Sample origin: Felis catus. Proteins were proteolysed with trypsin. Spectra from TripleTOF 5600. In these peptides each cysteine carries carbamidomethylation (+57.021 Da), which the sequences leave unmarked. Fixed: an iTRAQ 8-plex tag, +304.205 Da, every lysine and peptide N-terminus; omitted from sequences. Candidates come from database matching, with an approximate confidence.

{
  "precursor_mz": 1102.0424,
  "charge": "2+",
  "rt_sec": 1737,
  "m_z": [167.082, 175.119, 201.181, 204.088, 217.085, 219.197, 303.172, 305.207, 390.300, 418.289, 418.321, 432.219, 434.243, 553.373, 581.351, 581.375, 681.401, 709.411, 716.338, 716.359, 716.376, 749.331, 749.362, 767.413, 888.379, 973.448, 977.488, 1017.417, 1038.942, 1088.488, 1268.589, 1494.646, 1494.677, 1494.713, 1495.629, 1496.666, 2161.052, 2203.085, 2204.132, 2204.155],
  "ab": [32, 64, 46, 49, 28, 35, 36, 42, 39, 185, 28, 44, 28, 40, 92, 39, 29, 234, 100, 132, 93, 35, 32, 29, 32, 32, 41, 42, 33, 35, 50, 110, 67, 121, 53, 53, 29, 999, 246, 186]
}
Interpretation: LYQPEYQEVSTEEQR, 99%
Calculated mass: 2202.0747 Da
Matched intensity: 25%
Backbone bonds with an ion: 8 of 14
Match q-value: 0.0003
Organism: Felis catus
Observed mass: 2202.070 Da
Order not shown by the fragments: P4-E5, Y6-V9, S10-E12
Marked peaks: y1 at 175.119 | y2 at 303.172 | a1 at 390.300 | b1 at 418.289 | y3 at 432.219 | a2 at 553.373 | b2 at 581.351 | b3 at 709.411 | y6 at 749.331 | y9-17 at 1088.488 | y10 at 1268.589 | y12 at 1494.677